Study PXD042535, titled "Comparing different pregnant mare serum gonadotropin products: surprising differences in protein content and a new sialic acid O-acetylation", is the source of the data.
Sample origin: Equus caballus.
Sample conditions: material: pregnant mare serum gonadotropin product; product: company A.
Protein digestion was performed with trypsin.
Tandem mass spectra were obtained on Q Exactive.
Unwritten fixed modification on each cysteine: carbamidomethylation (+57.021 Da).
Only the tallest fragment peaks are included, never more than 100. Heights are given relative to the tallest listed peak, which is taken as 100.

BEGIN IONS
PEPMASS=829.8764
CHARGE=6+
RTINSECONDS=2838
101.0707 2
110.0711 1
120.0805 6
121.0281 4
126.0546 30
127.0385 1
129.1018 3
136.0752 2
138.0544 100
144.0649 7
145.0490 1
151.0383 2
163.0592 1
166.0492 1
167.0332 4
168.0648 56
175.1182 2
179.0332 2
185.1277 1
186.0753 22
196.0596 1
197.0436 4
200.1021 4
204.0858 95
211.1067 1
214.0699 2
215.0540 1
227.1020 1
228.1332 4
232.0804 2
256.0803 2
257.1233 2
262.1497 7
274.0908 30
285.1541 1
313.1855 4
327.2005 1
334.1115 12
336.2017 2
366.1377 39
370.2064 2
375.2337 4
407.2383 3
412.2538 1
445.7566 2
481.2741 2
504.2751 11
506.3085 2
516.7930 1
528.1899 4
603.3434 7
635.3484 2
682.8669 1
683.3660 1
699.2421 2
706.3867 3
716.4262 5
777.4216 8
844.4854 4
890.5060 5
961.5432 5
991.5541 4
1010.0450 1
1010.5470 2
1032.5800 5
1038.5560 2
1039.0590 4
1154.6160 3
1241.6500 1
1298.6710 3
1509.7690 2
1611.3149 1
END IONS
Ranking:
1. VVHAVEAALAAFNAQNNGSYFQLVEISR plus an N-glycan near 1956 Da; its composition is open (prob. 90%)
Measured neutral mass: 4973.215 Da
Explained peaks: 101.0707: imm. Q, 110.0711: imm. H, 120.0805: imm. F, 136.0752: imm. Y, 138.0544: HexNAc fragment, 144.0649: HexNAc fragment, 168.0648: HexNAc-2H2O, 175.1182: y1, 185.1277: int(AL), 186.0753: HexNAc-H2O, 200.1021: int(AQ), 204.0858: HexNAc, 262.1497: y2, 327.2005: int(AALA), 336.2017: b3, 366.1377: HexHexNAc, 375.2337: y3, 407.2383: b4, 445.7566: b9^2+, 481.2741: b10^2+, 504.2751: y4, 506.3085: b5, 516.7930: b11^2+, 528.1899: Hex2HexNAc, 603.3434: y5, 635.3484: b6, 682.8669: b14^2+, 683.3660: b14^2+ isotope, 706.3867: b7, 716.4262: y6, 777.4216: b8, 844.4854: y7, 890.5060: b9, 961.5432: b10, 991.5541: y8, 1032.5800: b11, 1154.6160: y9, 1241.6500: y10, 1298.6710: y11, 1509.7690: Y0^2+, 1611.3149: Y1^2+